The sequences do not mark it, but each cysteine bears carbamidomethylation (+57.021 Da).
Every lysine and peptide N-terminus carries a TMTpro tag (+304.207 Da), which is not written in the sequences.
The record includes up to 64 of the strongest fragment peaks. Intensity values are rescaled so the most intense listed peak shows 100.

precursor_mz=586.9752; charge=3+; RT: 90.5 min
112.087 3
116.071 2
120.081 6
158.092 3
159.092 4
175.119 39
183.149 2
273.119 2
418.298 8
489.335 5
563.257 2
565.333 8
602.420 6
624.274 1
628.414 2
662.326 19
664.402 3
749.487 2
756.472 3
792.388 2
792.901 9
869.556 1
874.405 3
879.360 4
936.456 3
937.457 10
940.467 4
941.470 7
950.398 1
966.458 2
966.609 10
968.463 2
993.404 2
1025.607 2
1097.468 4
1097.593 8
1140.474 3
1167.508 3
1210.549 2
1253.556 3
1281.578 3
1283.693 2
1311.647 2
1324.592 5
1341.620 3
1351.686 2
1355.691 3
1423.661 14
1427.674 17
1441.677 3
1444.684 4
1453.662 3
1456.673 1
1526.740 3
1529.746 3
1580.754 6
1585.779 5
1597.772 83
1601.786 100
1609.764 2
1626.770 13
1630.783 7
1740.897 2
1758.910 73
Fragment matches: precursor (1758.910); y1 (175.119); y5 (662.326); b7 (1097.593); b1 (418.298); imm F (120.081); b3 (602.420); b2 (489.335); y11-NH3 (1324.592); imm W (159.092); y7-NH3 (879.360); imm R-NH3 (112.087); y9-NH3 (1140.474); y1-NH3 (158.092); y11 (1341.620); y10-NH3 (1253.556); b9 (1283.693); y2-NH3 (273.119); b4 (749.487); y8-NH3 (993.404); y4 (563.257)
Best hit: LALFNPDVSWDR, carrying a sodium ion in place of a proton (+21.982 Da) at an undetermined site - 90%

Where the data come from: Sample: Rattus norvegicus. Proteins were cut into peptides with trypsin. For these measurements the instrument was Q Exactive HF.